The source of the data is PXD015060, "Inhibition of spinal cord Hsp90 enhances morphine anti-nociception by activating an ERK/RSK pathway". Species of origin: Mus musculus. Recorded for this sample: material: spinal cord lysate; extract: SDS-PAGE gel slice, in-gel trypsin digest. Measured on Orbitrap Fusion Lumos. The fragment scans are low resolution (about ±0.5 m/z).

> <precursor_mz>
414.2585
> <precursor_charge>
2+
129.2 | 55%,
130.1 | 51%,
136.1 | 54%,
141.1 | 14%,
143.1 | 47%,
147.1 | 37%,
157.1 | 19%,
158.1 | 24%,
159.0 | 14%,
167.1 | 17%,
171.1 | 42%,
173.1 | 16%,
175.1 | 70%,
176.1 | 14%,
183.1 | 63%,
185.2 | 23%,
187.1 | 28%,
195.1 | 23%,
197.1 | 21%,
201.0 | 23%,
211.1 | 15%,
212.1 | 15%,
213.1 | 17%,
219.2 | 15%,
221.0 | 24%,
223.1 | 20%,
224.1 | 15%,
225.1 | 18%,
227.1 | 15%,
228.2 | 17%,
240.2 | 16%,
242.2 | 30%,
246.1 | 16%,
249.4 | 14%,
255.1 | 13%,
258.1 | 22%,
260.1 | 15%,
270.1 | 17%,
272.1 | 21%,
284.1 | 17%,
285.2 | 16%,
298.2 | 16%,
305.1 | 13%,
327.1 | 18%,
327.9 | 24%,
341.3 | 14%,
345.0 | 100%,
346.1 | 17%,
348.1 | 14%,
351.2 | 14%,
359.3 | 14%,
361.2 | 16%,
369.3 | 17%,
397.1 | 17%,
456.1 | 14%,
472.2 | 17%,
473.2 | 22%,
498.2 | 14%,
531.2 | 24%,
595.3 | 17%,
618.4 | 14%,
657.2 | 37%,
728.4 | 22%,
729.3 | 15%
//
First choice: VAALQGIR, toss-up, 40% or VALAGAK(+42.01)R, long shot, 35% or other, long shot, 25%
Neutral mass: 826.502 Da
Assignments (best match): 143.1 a_2, 157.1 y_1-18, 158.1 y_1-17, 171.1 b_2, 175.1 y_1, 242.2 b_3, 270.1 y_2-18, 345.0 y_3, 473.2 y_4, 657.2 y_6, 728.4 y_7